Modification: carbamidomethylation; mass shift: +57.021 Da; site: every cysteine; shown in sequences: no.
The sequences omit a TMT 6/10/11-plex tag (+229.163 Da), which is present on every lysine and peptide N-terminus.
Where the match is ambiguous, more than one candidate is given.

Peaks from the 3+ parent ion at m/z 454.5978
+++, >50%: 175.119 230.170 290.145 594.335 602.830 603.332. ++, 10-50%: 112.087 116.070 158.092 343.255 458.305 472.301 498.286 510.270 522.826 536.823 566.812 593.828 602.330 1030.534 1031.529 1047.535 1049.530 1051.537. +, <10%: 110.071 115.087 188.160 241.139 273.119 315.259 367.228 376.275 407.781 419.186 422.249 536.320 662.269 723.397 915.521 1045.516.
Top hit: LKNEEDR - 0.65; LKNEDER - 0.05; other - 0.30
The peaks leave doubt about the order of one residue pair.
Precursor neutral mass: 1360.772 Da
Fragment annotation for the leading candidate: y1 (175.12), y2 (290.15), y3 (419.19), y5 (662.27), y6++ (510.27), b1 (343.26), b3++ (407.78), b4++ (472.30), b5++ (536.82), b6++ (594.34), y1-NH3 (158.09), y2-NH3 (273.12), a1 (315.26), imm. R-NH3 (112.09), tag ion (230.17)

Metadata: The sample analysed here came from Gallus gallus. The sample: strain: specific-pathogen-free chicken; material: bursa of Fabricius; fraction: 5. The enzyme used for digestion was trypsin. How were the spectra acquired? On Q Exactive Plus, using HCD.